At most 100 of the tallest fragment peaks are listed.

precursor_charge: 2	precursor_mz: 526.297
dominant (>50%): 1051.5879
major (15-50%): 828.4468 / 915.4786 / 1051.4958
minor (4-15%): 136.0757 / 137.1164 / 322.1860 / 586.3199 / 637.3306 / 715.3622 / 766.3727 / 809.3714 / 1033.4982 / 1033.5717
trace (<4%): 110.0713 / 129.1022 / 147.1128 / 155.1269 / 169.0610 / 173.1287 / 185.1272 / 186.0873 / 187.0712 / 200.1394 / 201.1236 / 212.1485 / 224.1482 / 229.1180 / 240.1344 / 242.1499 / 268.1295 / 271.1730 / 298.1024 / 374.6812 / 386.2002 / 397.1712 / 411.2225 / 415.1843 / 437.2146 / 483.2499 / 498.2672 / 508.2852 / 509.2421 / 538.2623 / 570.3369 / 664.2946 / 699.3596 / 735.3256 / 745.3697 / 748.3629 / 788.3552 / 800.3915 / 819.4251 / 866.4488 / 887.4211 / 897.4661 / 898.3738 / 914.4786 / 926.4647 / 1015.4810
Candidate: K(+8.01)SLESINSR(+10.01)
Reliability: near certain
Modified residues: a heavy SILAC label on K1 and a heavy SILAC label on R9 | Molecular formula: C30[13C]12H76N8[15N]6O16 | Calculated monoisotopic mass: 1050.5788 Da | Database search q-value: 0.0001 | Source protein: Large ribosomal subunit protein eL30 (RPL30, P62888) | Protein positions: 9-17 | Observed mass: 1050.579 Da | Residues the ladder does not order: S5-I6, N7-S8
Explained peaks: precursor+ at 1051.5879; y8+ at 915.4786; y7+ at 828.4468; y6+ at 715.3622; y5+ at 586.3199; y1+ at 185.1272; y3+ at 386.2002; y8-H2O+ at 897.4661; b2+ at 224.1482

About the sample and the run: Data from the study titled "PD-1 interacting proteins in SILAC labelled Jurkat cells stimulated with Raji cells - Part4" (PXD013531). Derived from Homo sapiens. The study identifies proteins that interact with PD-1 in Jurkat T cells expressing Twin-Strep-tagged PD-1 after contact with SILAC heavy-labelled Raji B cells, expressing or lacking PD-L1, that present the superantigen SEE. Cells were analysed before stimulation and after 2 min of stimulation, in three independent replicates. Sample details: strain: Jurkat T cells with heavy-labelled Raji B cells; material: PD-1-OST affinity-purified complexes from cell lysate; extract: Strep-Tactin affinity purification. Digested with trypsin. Spectrometer: Orbitrap Fusion Lumos. Processing: isotope clusters collapsed and converted to charge 1; other peaks left as measured.